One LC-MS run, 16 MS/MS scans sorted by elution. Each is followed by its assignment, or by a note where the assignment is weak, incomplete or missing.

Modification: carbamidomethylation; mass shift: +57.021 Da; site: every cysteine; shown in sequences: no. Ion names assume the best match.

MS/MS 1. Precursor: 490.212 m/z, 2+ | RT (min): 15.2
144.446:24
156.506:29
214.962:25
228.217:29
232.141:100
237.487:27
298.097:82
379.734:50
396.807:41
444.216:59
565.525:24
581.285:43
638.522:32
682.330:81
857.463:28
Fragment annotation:
232.141  y2
444.216  y4
581.285  y5
682.330  y6
298.097  b2
Candidates:
* CHTHPDGR, probability 99%

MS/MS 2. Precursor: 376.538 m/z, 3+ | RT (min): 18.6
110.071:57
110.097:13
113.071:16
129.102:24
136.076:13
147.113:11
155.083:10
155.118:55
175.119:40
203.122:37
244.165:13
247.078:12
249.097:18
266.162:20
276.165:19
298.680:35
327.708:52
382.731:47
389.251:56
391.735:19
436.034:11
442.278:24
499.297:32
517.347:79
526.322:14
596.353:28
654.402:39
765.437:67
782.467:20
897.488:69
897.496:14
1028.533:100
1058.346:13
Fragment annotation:
175.119  y1
276.165  y2
389.251  y3
517.347  y4
654.402  y5
327.708  y5^2
782.467  y6
391.735  y6^2
897.488  y7
1028.533  y8
765.437  y6-NH3
382.731  y6-H2O^2
203.122  a2
266.162  internal-HK
110.071  imm H
Candidates:
* VMDQHKLTR, probability 99%

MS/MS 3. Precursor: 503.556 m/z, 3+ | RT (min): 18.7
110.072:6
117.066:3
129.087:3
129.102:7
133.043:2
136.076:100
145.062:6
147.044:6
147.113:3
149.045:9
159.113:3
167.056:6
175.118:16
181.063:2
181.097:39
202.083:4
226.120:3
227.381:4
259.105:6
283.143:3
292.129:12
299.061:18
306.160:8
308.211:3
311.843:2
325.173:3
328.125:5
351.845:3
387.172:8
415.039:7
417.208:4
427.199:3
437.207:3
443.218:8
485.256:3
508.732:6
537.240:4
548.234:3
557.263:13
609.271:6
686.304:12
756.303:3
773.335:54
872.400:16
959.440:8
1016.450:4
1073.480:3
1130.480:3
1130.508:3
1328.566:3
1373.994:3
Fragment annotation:
175.118  y1
306.160  y2
443.218  y3
557.263  y4
686.304  y5
773.335  y6
387.172  y6^2
872.400  y7
959.440  y8
1016.450  y9
508.732  y9^2
1073.480  y10
537.240  y10^2
1130.508  y11
609.271  y12^2
292.129  b2
756.303  y6-NH3
1328.566  y13-NH3
117.066  internal-SG-CO
145.062  internal-SG
202.083  internal-SGG
259.105  internal-SGGG
110.072  imm H
136.076  imm Y
Candidates:
* YQSGGGSVSENHMR, probability 99%

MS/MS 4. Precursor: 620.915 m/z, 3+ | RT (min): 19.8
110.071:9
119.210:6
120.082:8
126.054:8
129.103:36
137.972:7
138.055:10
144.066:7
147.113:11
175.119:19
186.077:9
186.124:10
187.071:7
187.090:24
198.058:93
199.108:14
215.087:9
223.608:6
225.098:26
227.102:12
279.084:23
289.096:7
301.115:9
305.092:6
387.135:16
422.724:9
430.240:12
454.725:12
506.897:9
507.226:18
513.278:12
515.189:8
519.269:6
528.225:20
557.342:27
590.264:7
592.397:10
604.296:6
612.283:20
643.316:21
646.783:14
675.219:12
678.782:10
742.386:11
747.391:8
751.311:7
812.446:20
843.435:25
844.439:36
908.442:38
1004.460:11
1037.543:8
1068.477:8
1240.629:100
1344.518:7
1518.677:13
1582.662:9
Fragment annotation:
175.119  y1
430.240  y4
908.442  y8
454.725  y8^2
1068.477  y9
678.782  y11^2
1582.662  y13
528.225  y13^3
279.084  b2
513.278  y5-CH4SO
747.391  y7-CH4SO
844.439  y8-CH4SO
422.724  y8-CH4SO^2
646.783  y11-CH4SO^2
215.087  b2-CH4SO
110.071  imm H
Candidates:
* MM(+15.99)PECQCPPHM(+15.99)TGPR, probability 55%
* M(+15.99)MPECQCPPHM(+15.99)TGPR, probability 30%
Same sequence; the site is what is uncertain.
Likely co-fragmented peptide: GENVTVENQPR/2 at m/z 621.81, with b2 187.071, b3 301.115, y5 643.316, y6 742.386, y7 843.435

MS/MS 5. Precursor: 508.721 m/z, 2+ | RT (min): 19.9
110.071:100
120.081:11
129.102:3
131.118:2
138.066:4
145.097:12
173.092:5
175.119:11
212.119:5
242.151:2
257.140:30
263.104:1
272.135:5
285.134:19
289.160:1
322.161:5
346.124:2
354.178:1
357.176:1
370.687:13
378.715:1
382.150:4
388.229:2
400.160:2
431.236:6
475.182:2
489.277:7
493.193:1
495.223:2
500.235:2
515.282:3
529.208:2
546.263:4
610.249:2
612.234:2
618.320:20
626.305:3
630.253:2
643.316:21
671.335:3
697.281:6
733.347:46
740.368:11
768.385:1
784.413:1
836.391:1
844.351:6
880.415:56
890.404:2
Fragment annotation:
495.223  y4
610.249  y5
697.281  y6
844.351  y7
173.092  b2
129.102  y1-H2O
145.097  a2
120.081  imm F
Candidates:
* TAFSDCTSK, probability 90%
Likely co-fragmented peptide: HFDETVNR/2 at m/z 509.24, with y1 175.119, b2 285.134, y2 289.160, y3 388.229, b3 400.160, y4 489.277, y5 618.320, b5 630.253, y6 733.347, y7 880.415

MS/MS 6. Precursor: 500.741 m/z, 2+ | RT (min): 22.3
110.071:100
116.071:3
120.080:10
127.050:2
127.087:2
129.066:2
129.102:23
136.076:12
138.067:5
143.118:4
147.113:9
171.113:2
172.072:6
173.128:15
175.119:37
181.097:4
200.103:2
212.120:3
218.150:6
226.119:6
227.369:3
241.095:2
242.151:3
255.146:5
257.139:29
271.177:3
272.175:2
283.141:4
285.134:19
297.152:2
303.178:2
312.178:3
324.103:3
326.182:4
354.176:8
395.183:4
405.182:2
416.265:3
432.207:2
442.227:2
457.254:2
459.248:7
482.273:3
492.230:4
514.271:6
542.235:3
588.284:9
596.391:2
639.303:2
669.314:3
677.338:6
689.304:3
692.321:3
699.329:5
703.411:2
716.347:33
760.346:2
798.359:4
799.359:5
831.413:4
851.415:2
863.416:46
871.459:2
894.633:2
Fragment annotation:
175.119  y1
312.178  y2
459.248  y3
588.284  y4
716.347  y5
863.416  y6
432.207  y6^2
285.134  b2
542.235  b4
689.304  b5
395.183  b3-H2O
257.139  a2
492.230  parent-NH3^2
110.071  imm H
120.080  imm F
Candidates:
* HFQEFHR, probability 99%

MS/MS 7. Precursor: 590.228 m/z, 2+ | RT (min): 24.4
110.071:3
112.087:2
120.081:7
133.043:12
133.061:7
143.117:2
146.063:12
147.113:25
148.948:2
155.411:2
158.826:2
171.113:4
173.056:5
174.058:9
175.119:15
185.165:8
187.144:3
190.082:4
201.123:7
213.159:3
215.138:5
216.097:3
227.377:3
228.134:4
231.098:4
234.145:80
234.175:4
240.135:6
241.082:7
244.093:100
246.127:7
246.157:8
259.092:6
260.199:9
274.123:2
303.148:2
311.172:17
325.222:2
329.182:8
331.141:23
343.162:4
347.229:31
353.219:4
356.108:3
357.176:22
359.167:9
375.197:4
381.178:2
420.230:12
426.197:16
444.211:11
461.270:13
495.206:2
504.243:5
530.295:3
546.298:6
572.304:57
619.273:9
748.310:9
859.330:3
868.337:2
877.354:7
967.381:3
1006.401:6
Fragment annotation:
175.119  y1
246.157  y2
375.197  y3
504.243  y4
619.273  y5
748.310  y6
877.354  y7
1006.401  y8
174.058  b1
859.330  y7-H2O
146.063  a1
112.087  imm R-NH3
Candidates:
* (+42.01)-MEEEDEEAR, probability 90%

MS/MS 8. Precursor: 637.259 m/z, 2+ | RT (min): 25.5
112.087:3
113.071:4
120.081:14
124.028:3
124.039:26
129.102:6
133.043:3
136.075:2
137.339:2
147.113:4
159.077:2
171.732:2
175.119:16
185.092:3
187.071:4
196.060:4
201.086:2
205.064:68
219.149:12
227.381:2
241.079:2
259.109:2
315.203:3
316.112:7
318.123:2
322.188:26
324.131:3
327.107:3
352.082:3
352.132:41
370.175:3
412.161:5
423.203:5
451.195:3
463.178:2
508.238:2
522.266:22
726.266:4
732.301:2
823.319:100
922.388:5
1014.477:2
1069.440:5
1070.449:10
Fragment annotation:
175.119  y1
726.266  y6
823.319  y7
412.161  y7^2
922.388  y8
205.064  b2
352.132  b3
318.123  y2-NH3
185.092  internal-PS
112.087  imm R-NH3
120.081  imm F
133.043  imm C(cam)
Candidates:
* GM(+15.99)FVPSCSGCR, probability 99%

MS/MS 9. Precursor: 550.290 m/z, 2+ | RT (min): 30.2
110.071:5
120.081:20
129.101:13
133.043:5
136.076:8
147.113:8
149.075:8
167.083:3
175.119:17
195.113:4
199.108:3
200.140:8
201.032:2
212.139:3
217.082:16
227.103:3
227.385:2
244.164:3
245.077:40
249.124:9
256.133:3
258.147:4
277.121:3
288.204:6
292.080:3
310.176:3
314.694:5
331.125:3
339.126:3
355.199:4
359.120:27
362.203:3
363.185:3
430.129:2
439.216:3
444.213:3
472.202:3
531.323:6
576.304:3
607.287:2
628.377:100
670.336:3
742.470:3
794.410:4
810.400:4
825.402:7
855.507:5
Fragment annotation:
175.119  y1
531.323  y5
628.377  y6
314.694  y6^2
855.507  y8
245.077  b2
359.120  b3
472.202  b4
217.082  a2
331.125  a3
258.147  internal-GTV
355.199  internal-PGTV
Candidates:
* DENIPGTVVR, probability 98%

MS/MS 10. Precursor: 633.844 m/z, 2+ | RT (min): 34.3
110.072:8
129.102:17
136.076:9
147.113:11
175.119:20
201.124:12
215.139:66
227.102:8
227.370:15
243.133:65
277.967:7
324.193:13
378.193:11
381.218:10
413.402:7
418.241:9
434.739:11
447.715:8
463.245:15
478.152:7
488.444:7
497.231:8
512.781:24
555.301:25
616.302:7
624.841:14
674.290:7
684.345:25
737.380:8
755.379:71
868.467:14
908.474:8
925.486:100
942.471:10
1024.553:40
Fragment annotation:
175.119  y1
418.241  y4
555.301  y5
684.345  y6
755.379  y7
378.193  y7^2
868.467  y8
434.739  y8^2
925.486  y9
463.245  y9^2
1024.553  y10
512.781  y10^2
243.133  b2
324.193  b3-H2O
215.139  a2
624.841  parent-H2O^2
110.072  imm H
Candidates:
* ELVGLAEHAATR, probability 99%

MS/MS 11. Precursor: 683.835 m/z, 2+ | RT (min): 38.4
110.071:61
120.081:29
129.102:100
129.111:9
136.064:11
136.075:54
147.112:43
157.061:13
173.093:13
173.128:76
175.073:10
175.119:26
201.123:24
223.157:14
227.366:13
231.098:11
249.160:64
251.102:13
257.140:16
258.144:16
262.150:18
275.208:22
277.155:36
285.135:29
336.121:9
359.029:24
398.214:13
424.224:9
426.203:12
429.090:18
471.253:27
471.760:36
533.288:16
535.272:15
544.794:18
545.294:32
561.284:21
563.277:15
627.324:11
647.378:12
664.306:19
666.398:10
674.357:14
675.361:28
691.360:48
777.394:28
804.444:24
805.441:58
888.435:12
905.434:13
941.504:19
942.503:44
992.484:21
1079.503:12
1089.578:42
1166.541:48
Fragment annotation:
175.119  y1
262.150  y2
535.272  y4
664.306  y5
777.394  y6
905.434  y7
992.484  y8
1079.503  y9
1166.541  y10
201.123  b2
888.435  y7-NH3
173.128  a2
Candidates:
* SLSSSQLECLSR, probability 99%

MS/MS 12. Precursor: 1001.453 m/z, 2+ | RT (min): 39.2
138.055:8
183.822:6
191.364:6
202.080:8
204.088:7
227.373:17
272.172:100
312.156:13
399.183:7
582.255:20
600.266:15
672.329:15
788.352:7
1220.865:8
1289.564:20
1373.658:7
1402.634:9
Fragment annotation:
272.172  y2
672.329  y6
1289.564  y12
1402.634  y13
312.156  b3
399.183  b4
600.266  b6
582.255  b6-H2O
202.080  internal-SN
Candidates:
* (-17.03)-QVTSNSLSGTQEDGLDDPR, probability 90%

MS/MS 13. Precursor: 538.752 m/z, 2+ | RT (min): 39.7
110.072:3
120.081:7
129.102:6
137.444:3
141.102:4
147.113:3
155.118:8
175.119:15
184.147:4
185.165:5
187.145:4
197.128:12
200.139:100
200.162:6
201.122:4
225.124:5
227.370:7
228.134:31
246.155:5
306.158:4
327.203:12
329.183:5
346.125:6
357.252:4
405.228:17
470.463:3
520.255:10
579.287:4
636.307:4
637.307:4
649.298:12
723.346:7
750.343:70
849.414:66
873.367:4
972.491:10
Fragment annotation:
175.119  y1
246.155  y2
579.287  y5
636.307  y6
723.346  y7
225.124  b2
197.128  a2
120.081  imm F
Candidates:
* (-17.03)-QLESGGFEAR, probability 90%
Likely co-fragmented peptide: NLVTEDVMR/2 at m/z 538.77, with b2 228.134, y2 306.158, b3 327.203, y3 405.228, y4 520.255, y5 649.298, y6 750.343, y7 849.414

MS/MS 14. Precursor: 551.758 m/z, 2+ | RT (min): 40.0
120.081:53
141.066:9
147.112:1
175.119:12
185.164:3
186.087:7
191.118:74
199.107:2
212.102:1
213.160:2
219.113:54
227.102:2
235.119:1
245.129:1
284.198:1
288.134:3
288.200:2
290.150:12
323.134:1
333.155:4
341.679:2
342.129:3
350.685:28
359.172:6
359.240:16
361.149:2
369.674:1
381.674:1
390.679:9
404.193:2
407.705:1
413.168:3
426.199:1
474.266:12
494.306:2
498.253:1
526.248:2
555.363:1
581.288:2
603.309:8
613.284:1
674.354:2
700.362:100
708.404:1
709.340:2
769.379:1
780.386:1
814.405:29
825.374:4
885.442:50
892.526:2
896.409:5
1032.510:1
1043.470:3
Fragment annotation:
175.119  y1
581.288  y4
709.340  y5
780.386  y6
323.134  b3
120.081  imm F
Candidates:
* (-17.03)-QNPAQFCVR, probability 90%
Likely co-fragmented peptide: AFANPEDALR/2 at m/z 552.28, with b2 219.113, b3 290.150, y3 359.240, b4 404.193, y4 474.266, y5 603.309, y6 700.362, y7 814.405, y8 885.442, y9 1032.510

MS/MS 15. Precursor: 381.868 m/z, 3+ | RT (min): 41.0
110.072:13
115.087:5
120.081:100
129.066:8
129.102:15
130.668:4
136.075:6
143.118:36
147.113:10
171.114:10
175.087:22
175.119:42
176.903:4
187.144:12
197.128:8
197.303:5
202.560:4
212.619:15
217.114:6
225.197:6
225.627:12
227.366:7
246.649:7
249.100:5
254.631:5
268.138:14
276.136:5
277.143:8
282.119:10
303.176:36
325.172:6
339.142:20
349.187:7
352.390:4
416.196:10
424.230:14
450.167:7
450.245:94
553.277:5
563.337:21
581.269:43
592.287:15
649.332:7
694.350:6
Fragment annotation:
175.119  y1
303.176  y2
450.245  y3
225.627  y3^2
282.119  b3
339.142  b4
581.269  b6
694.350  b7
217.114  y3-NH3^2
143.118  internal-GL-CO
171.114  internal-GL
276.136  internal-FQ
110.072  imm H
120.081  imm F
Candidates:
* GSHGLEIFQR, probability 99%

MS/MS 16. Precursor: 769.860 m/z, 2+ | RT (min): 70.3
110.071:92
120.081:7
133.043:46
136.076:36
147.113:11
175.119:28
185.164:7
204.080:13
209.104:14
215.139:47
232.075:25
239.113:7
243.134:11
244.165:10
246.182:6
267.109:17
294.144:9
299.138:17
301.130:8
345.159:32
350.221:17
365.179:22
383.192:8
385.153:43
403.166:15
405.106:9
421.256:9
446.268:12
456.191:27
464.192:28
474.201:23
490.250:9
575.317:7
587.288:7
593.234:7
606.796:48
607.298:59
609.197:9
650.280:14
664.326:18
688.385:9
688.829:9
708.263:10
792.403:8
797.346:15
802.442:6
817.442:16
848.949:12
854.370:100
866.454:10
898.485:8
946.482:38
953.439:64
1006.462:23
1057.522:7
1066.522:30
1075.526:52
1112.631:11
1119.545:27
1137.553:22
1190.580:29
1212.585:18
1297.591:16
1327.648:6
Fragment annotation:
175.119  y1
446.268  y4
575.317  y5
817.442  y7
946.482  y8
1075.526  y9
1212.585  y10
606.796  y10^2
464.192  b3
593.234  b4
1057.522  y9-H2O
299.138  a2
110.071  imm H
136.076  imm Y
607.298  y10^2+i
Candidates:
* YYHEEELESALR, probability 99%
Likely co-fragmented peptide: EICALVGFCDEVK/2 at m/z 770.36, with y1 147.113, b2 243.134, y2 246.182, b3 403.166, b4 474.201, y4 490.250, b5 587.288, y5 650.280, y6 797.346, y7 854.370, y8 953.439, y9 1066.522, y10 1137.553, y11 1297.591

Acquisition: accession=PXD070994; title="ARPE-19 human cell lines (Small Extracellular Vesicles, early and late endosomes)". The sample comes from Homo sapiens. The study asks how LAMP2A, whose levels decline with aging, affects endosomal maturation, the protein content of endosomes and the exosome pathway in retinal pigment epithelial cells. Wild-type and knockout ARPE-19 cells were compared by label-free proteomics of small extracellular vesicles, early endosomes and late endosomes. Digest: trypsin. Analysis was carried out on Q Exactive HF.